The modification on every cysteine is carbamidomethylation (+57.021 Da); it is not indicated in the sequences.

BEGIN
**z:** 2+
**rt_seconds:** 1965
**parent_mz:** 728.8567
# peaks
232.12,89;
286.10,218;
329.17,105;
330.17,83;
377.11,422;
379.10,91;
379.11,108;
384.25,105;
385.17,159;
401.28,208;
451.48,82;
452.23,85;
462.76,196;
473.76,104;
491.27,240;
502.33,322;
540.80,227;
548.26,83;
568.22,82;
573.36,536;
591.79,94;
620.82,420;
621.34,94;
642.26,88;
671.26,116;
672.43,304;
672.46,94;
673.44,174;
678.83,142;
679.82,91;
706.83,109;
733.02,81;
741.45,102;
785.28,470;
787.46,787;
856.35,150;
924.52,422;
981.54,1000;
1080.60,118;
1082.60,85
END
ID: TDCVGHDVATLLR, probability 0.99
Modifications: only the fixed ones
Calculated monoisotopic mass: 1455.7140 Da
Precursor mass error: -10.4 ppm
Matched intensity: 68%
Measured neutral mass: 1455.699 Da
Assigned peaks:
377.11  b3
384.25  y3-NH3
401.28  y3
462.76  y8(2+)
491.27  y9(2+)
502.33  y4
540.80  y10(2+)
573.36  y5
620.82  y11(2+)
672.43  y6
785.28  b7
787.46  y7
924.52  y8
981.54  y9
1080.60  y10

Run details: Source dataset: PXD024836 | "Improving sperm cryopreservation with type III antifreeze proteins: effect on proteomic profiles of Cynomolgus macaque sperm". Recorded for this sample: organism: Macaca fascicularis; material: sperm. Digestion: trypsin. Run on timsTOF Pro.